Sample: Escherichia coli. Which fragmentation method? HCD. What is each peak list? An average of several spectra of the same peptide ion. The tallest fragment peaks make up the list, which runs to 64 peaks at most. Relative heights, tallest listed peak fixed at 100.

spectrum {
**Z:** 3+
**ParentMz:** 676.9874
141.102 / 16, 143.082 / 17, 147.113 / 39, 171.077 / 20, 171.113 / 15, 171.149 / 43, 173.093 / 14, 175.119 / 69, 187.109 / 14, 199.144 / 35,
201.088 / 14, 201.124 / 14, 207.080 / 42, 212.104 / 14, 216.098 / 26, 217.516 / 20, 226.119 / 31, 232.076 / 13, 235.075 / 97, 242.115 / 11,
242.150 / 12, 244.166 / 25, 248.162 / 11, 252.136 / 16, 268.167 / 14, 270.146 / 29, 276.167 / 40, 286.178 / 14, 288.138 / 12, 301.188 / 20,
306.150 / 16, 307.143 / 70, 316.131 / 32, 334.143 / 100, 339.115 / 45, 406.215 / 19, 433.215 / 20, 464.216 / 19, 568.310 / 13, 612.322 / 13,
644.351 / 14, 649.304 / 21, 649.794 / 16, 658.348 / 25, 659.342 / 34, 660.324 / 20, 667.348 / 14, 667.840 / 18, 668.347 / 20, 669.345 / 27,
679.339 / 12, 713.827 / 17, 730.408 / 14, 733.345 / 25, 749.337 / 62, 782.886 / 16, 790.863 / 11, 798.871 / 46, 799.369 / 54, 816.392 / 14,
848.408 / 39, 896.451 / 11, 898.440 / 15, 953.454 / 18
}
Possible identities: {"M[Oxidation]SVVVAENTEHHQL[Dioxidation]VC[Carbamidomethyl]K": "very high, 99%"}
Elemental formula: C83H137N25O30S2
Calculated mass: 2027.9405 Da
Cleavages seen: 12 of 16
Protein match: Magnesium-transporting ATPase, P-type 1 (mgtA, P0ABB8)
Explained peaks:
147.113,y1
171.077,b2-CH4SO
171.113,int(VA)
171.149,int(VV-CO)
173.093,int(AE-CO)
187.109,int(SV)
199.144,int(VV)
201.088,int(AE)
207.080,a2
216.098,int(NT)
235.075,b2
268.167,int(SVV-H2O)
270.146,b3-CH4SO
286.178,int(SVV)
306.150,a3
307.143,y2
316.131,b3-H2O
334.143,b3
406.215,y3
433.215,b4
649.304,y10²⁺
679.339,y5
713.827,y11²⁺
749.337,y12²⁺
798.871,y13²⁺
799.369,y6-NH3
816.392,y6
848.408,y14²⁺
953.454,y7